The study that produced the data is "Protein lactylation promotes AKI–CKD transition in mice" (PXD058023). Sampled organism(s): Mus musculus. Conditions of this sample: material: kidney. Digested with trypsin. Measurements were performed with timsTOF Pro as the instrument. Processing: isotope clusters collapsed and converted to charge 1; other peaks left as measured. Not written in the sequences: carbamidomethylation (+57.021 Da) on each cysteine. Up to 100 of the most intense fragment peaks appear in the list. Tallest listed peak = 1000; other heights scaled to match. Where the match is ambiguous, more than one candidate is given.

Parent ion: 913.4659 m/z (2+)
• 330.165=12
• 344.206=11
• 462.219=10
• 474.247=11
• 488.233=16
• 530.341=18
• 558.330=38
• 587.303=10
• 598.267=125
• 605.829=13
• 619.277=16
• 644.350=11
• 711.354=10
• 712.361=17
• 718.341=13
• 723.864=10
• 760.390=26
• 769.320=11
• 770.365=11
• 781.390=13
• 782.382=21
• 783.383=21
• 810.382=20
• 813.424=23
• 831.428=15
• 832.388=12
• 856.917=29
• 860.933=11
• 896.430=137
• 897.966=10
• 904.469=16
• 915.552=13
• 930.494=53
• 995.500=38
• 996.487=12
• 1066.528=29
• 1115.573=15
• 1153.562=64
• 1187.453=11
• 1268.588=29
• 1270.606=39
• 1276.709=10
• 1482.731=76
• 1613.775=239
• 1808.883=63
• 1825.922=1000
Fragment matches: {"330.165": "K(hib)D internal", "344.206": "b3", "488.233": "K(hib)DSA internal", "530.341": "a4", "558.330": "b4", "598.267": "y5", "605.829": "b11-H2O(2+)", "711.354": "y6", "760.390": "b6", "782.382": "y7", "813.424": "b7-H2O", "831.428": "b7", "856.917": "y15(2+)", "896.430": "y8", "904.469": "precursor-H2O(2+)", "930.494": "b8", "995.500": "y9", "1066.528": "y10", "1115.573": "b10", "1153.562": "y11", "1268.588": "y12", "1482.731": "y13", "1613.775": "y14", "1825.922": "precursor"}
Suggested sequence: LVMK(hib)DSAVNAICYGAK
Assignment confidence: high
Modified residues: hydroxyisobutyrylation on K4
Calculated monoisotopic mass: 1824.9114 Da
Mass error: +3.2 ppm
Explained intensity: 85%
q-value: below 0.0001
From protein: H/ACA ribonucleoprotein complex subunit DKC1 (Dkc1, Q9ESX5)
Position in protein: 299-314
Protein's organism: Mus musculus
Observed mass: 1824.917 Da
Residues the ladder does not order: C12-K16